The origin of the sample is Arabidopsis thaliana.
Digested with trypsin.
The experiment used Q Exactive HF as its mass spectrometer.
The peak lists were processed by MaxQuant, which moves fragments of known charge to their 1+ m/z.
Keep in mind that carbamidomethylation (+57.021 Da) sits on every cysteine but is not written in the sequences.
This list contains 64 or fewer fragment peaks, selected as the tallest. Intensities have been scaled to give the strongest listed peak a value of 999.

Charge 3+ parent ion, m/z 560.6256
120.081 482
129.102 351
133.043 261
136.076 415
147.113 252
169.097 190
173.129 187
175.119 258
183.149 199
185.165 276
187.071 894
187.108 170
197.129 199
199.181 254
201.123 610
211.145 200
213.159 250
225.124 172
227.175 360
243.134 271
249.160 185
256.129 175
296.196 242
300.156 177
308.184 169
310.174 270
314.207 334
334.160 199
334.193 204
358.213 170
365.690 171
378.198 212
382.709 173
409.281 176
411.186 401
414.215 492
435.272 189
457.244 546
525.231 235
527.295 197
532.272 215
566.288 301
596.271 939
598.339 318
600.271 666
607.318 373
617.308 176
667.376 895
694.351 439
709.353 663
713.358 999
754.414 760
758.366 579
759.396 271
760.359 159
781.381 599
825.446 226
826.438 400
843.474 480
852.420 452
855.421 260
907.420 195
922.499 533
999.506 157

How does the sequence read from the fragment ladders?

The neutral mass is 1678.855 Da for the 3+ precursor at m/z 560.6256.

y-ion ladder, read starting at the C-terminus, from H2O plus a proton (19.018):
y1 147.113: +128.095 = K
y2 310.174: +163.061 = Y
y3 457.244: +147.070 = F
y5 667.376: +210.132 = perhaps L/I + P (order unknown)
y6 754.414: +87.038 = S
y7 825.446: +71.032 = A
y8 922.499: +97.053 = P
From the last y ion up to MH+: 757.36 = a gap, left open

The b ions, taken from the N-terminus, build up from a proton (1.007):
b ion 414.215: +413.208 = a gap, left open
b ion 527.295: +113.080 = L/I
b ion 598.339: +71.044 = A
b ion 758.366: +160.027 = C(+57.02)
b ion 855.421: +97.055 = P

Partial sequence: [413.208 Da]LACPAS[210.132 Da]FYK. L stands for leucine or isoleucine, which have the same mass.

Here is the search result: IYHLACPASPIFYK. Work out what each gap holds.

Gap 413.208 -> IYH (413.206)
Gap 210.132 -> PI (210.137)
Its calculated mass is 1678.854 Da, and the precursor gives 1678.855.

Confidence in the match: 99%
Identified fragments:
ion	m/z
y(5)	667.38
y(6)	754.41
b(6)	758.37
y(3)	457.24
y(8)	922.50
b(3)	414.22
imm F	120.08
imm Y	136.08
y(1)-H2O	129.10
b(5)	598.34
y(2)	310.17
imm C(cam)	133.04
b(7)	855.42
y(1)	147.11
y(7)	825.45
y(5)(2+)	334.19
b(4)	527.30
a(2)	249.16
int. PAS	256.13
int. PIF	358.21